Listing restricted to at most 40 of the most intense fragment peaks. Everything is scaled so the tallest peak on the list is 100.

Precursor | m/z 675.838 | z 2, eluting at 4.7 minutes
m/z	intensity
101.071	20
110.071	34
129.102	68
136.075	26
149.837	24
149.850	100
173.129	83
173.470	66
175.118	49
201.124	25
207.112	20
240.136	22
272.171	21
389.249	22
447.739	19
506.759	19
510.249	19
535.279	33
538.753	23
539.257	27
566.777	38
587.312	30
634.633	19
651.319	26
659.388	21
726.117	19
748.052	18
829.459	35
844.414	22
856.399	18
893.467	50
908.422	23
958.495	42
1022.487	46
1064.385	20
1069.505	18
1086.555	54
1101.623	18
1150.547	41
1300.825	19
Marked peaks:
y1: 175.12
y3: 389.25
y5: 651.32
y7: 1022.49
y8: 1150.55
b2: 201.12
y5-CH4SO: 587.31
y7-CH4SO: 958.50
y8-CH4SO: 1086.56
y8-H2O^2: 566.78
a2: 173.13
immonium Q: 101.07
Rank 1: TVQEK[GG]M[Oxidation]DTIR (secure)
Modifications: a diglycine remnant of ubiquitin on K5 and oxidation on M6
Molecular formula: C54H95N17O21S
Calculated monoisotopic mass: 1349.6609 Da
Share of listed intensity explained: 37%
Backbone bonds with an ion: 5 of 9
Species: Mus musculus
Precursor neutral mass: 1349.661 Da
Residues whose order the peaks leave open: T1-V2, E4-K5, M6-D7, T8-I9

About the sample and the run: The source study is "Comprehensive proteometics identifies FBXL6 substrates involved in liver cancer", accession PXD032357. The sample was taken from Mus musculus. Conditions of this sample: material: liver tissue; health: hepatocellular carcinoma. The protein sample was treated with trypsin for digestion. Acquisition details: instrument Orbitrap Fusion, fragmentation HCD.